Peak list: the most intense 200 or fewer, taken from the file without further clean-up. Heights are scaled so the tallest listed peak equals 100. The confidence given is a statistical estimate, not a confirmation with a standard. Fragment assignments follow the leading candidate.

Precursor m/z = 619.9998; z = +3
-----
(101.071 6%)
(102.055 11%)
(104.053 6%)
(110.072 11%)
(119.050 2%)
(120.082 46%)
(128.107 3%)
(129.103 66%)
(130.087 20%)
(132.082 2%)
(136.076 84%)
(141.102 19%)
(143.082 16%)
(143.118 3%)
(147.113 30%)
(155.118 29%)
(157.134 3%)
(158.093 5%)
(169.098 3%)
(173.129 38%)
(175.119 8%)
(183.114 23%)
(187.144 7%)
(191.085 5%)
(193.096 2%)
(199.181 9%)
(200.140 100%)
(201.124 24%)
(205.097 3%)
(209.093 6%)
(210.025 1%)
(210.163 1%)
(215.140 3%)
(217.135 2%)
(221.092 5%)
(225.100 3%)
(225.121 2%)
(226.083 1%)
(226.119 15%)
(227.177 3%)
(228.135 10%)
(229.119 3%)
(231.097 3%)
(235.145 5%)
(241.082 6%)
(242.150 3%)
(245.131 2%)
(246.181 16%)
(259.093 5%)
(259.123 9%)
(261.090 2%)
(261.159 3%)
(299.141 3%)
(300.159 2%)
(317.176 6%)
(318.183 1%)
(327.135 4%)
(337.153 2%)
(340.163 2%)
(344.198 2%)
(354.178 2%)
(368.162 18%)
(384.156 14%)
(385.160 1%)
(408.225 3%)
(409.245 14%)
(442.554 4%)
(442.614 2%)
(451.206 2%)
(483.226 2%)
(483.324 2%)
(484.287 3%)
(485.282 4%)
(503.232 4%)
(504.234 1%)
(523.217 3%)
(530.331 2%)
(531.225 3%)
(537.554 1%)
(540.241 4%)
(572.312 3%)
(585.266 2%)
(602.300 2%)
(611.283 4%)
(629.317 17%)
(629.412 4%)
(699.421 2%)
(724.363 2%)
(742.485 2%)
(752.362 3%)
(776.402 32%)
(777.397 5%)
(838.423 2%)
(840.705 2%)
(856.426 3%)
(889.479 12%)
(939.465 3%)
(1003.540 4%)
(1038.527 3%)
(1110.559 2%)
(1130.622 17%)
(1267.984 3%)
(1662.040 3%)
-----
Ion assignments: 147.113 [y1 +K] | 246.181 [y2 +V] | 409.245 [y3 +Y] | 572.312 [y4 +Y] | 776.402 [y6 +FG] | 889.479 [y7 +I] | 1130.622 [y10 +GAL] | 228.135 [b2 +NI] | 856.426 [b8] | 129.103 [y1-H2O] | 130.087 [y1-NH3] | 838.423 [b8-H2O] | 200.140 [a2] | 193.096 [internal GY-CO] | 199.181 [internal LI-CO] | 205.097 [internal FG] | 221.092 [internal GY] | 227.177 [internal LI] | 231.097 [internal EE-CO] | 241.082 [internal EE-H2O] | 242.150 [internal GAL] | 259.093 [internal EE] | 261.159 [internal IF] | 299.141 [internal YY-CO] | 318.183 [internal IFG] | 327.135 [internal YY] | 368.162 [internal FGY] | 384.156 [internal GYY] | 483.226 [internal GYYV] | 531.225 [internal FGYY] | 102.055 [E immonium] | 120.082 [F immonium] | 136.076 [Y immonium] | 385.160 [internal GYY isotope]
Candidate sequences:
  NIEENKGALIFGYYVK (firm)
Modifications: none
Elemental formula: C87H132N20O25
Theoretical neutral mass: 1856.9672 Da
Explained intensity: 59%
Bonds covered: 9 of 15
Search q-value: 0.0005
Neutral mass: 1856.978 Da

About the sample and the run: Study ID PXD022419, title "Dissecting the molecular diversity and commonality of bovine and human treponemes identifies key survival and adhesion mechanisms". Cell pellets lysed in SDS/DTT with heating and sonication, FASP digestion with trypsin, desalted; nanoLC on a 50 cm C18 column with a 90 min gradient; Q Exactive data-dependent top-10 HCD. The sample: material: cell pellet. Proteins were proteolysed with trypsin. The peptides were measured on Q Exactive.